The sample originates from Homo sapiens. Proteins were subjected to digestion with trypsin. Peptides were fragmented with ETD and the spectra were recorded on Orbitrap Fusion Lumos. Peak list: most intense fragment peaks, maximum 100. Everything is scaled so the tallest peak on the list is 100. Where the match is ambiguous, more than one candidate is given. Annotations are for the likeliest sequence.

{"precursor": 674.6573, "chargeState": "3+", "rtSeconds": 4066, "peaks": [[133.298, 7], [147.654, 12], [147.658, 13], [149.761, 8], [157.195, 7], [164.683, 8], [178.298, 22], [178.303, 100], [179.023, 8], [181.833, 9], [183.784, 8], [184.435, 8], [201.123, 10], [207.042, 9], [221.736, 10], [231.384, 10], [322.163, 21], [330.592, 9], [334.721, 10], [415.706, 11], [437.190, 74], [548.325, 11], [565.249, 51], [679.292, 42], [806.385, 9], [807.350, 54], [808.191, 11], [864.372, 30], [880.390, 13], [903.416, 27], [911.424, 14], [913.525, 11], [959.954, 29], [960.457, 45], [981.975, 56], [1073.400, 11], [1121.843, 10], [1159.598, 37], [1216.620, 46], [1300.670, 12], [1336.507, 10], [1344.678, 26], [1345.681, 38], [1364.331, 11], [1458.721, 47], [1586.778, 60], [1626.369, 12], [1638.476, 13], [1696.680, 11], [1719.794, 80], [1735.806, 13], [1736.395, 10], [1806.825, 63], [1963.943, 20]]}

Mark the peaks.
880.390 [y7] | 322.163 [z2 +YR] | 437.190 [z3 +D] | 565.249 [z4 +Q] | 679.292 [z5 +N] | 807.350 [z6 +Q] | 864.372 [z7 +G] | 903.416 [z15^2+] | 959.954 [z16^2+ +I] | 1159.598 [c10] | 1216.620 [c11 +G] | 1344.678 [c12 +Q] | 1458.721 [c13 +N] | 1586.778 [c14 +Q] | 1719.794 [z14+H] | 1806.825 [z15+H] | 960.457 [z16^2+ M+1] | 1345.681 [c12 M+1]

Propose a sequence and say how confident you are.
SISLYYTGEKGQNQDYR, probability 0.99

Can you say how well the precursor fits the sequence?
theoretical_mz=674.6570; error=+0.5 ppm.